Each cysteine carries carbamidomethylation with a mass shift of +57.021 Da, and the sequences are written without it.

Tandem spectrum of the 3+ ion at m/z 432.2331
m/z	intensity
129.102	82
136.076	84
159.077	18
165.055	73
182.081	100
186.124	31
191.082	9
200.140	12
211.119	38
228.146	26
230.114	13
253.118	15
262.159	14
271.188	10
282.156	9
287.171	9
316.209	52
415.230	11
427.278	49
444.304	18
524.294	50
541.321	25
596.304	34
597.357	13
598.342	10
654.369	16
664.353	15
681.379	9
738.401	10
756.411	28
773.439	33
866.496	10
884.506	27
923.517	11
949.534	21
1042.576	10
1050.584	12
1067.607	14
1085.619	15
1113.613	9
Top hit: ARAKNGTGKTGAY - 99%
Elemental formula: C54H91N19O18; Monoisotopic mass: 1293.6789 Da; Mass error: -1.1 ppm; Share of listed intensity explained: 64%; Backbone bonds with an ion: 9 of 12; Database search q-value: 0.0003; Species: Caenorhabditis elegans; Order taken from the database: A1-R2, A3-K4, T10-G11
Peak identities: 136.076 immonium Y, 159.077 internal-GT, 182.081 y1, 186.124 internal-GK, 200.140 internal-AK, 211.119 b2-NH3, 228.146 b2, 230.114 internal-TGA, 253.118 y2, 262.159 b5-H2O^2, 271.188 a3, 282.156 b3-NH3, 287.171 internal-TGK, 427.278 b4, 524.294 b5-NH3, 541.321 b5, 596.304 y6, 598.342 b6, 681.379 b7-H2O, 738.401 b8-H2O, 756.411 b8, 866.496 b9-H2O, 884.506 b9, 1042.576 b11, 1085.619 a12, 1113.613 b12

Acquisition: Species of origin: Caenorhabditis elegans. Conditions of this sample: strain: syp-4::ha(ie29); gfp::cosa-1(meIs8); genotype: HA-tagged SYP-4, GFP-tagged COSA-1; material: meiotic nuclei from germline; time: young adult (48 hours after L1); medium: peptone-enriched nematode growth medium with E. coli OP50; treatment: bait: anti-HA antibody (SYP-4::HA); extract: anti-HA immunoprecipitation, in-gel digestion. Digestion enzyme: chymotrypsin.